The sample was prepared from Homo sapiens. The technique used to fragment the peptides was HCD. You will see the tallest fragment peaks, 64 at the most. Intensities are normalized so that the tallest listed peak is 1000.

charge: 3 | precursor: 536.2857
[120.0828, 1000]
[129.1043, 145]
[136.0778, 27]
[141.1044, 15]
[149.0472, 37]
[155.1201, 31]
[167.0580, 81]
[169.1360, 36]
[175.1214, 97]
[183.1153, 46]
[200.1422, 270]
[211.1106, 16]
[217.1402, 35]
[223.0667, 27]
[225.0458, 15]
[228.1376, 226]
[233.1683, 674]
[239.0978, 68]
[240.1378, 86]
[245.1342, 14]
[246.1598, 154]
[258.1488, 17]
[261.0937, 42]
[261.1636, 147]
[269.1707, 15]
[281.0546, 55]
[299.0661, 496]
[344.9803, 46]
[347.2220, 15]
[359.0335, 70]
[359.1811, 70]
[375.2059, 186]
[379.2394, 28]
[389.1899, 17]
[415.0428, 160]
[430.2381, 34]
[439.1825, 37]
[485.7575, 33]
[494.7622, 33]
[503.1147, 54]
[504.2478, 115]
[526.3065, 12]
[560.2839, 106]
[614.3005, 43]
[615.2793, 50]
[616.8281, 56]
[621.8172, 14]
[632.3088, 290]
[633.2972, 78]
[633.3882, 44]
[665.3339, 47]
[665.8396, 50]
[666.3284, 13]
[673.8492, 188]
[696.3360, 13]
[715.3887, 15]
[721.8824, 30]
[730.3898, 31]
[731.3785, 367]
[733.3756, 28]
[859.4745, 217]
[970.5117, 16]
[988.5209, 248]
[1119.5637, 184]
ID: FLNLMEKLN(+0.98)ENIK
How sure: 60%
Close rivals: FLNLMEKLNEN(+0.98)IK 30%
Protein: Cytochrome P450 2C9 (CYP2C9, P11712) | Position in protein: 194-206 | Species: Homo sapiens | Measured neutral mass: 1605.835 Da
Fragment matches for the first candidate: 120.0828 immonium F, 233.1683 a2, 261.1636 b2, 375.2059 b3, 430.2381 y7^2+, 485.7575 y8-H2O^2+, 494.7622 y8^2+, 560.2839 y9^2+, 616.8281 y10^2+, 665.3339 b11-H2O^2+, 665.8396 b11-H2O^2+ 13C, 673.8492 y11^2+, 721.8824 y12-NH3^2+, 730.3898 y12^2+, 731.3785 y6, 859.4745 y7, 970.5117 y8-H2O, 988.5209 y8, 1119.5637 y9